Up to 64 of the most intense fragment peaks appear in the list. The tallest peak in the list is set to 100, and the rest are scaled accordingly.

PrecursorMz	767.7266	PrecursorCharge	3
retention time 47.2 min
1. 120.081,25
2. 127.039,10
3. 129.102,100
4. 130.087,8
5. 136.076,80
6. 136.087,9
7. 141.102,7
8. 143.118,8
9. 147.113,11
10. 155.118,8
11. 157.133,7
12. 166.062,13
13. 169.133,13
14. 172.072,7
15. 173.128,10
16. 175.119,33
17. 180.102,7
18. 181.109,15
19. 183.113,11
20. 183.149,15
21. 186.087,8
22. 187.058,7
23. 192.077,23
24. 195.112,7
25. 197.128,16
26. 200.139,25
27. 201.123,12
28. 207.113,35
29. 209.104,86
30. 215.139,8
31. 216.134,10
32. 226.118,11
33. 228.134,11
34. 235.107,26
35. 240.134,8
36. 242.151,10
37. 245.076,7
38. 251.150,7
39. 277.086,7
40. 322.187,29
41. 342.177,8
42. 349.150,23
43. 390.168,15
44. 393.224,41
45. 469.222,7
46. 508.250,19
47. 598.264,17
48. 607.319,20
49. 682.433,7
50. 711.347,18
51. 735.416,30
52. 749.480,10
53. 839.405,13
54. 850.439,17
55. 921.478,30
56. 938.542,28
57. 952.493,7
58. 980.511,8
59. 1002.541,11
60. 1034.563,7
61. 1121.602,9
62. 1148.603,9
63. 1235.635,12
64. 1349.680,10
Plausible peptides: {"AHIM[+15.9949]EIQLNGGSIADKVDFAR": "99%"}
Modifications: oxidation on M4; Share of listed intensity explained: 43%; Precursor neutral mass: 2300.158 Da
Marked peaks: {"120.081": "Imm-F", "175.119": "y1", "181.109": "a2", "209.104": "b2", "322.187": "b3", "342.177": "internal-LNGG", "390.168": "internal-IM[+15.9949]E", "393.224": "y3", "469.222": "b4", "508.250": "y4", "598.264": "b5", "607.319": "y5", "711.347": "b6", "735.416": "y6", "839.405": "b7", "850.439": "y7", "921.478": "y8", "952.493": "b8", "1002.541": "b9-CH4SO", "1034.563": "y9", "1121.602": "y10", "1235.635": "y12", "1349.680": "y13"}

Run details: Digestion of the proteins employed trypsin. Instrument used: Q Exactive. Fragmentation used: HCD.